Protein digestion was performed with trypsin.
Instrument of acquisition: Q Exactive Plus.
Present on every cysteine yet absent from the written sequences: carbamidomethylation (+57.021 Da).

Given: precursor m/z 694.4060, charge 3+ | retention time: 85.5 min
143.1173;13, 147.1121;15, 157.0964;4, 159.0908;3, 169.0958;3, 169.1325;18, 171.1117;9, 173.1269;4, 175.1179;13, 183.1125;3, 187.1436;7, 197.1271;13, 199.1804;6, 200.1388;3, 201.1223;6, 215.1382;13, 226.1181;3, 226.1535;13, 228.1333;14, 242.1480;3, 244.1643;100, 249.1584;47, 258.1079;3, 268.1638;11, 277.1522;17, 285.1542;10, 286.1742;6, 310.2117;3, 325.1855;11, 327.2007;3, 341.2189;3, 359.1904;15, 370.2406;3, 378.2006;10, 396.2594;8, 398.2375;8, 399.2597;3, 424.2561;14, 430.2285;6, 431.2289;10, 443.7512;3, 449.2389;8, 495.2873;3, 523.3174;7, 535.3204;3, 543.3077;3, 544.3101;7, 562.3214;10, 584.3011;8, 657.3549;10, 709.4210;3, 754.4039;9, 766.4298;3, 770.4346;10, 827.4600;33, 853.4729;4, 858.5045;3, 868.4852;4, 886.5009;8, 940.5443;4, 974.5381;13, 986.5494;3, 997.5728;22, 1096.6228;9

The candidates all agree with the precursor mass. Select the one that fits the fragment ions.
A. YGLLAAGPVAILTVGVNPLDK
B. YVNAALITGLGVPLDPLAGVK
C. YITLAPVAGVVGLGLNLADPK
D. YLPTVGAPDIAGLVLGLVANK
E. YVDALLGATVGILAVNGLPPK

The answer is C. Count the b and y ions that match: 1 for A, 2 for B, 15 for C, 2 for D and 5 for E.

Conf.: 0.95
Ion assignments:
y2	244.16
a2	249.16
y8	827.46
y10	997.57
int(PV-CO)	169.13
b2	277.15
y3	359.19
y1	147.11
int(LN)	228.13
int(PVAGV)	424.26
int(IT)	215.14
int(PV)	197.13
int(VA-CO)	143.12
y2-H2O	226.15
int(PVAG)	325.19
int(APV)	268.16
y7	770.43
b5	562.32
y6	657.35
int(GLN)	285.15
b3	378.20
y11	1096.62
int(VA)	171.11
b9	886.50
int(LGLN)	398.24
int(PVAGVV)	523.32
b5-H2O	544.31
int(IT-CO)	187.14
int(TLA)	286.17
y4	430.23
y9	940.54
int(GV)	157.10
b9-H2O	868.49
int(AP)	169.10
int(LNL)	341.22
int(LN-CO)	200.14
int(VAGV)	327.20
int(ITLA)	399.26
y5	543.31
a9	858.50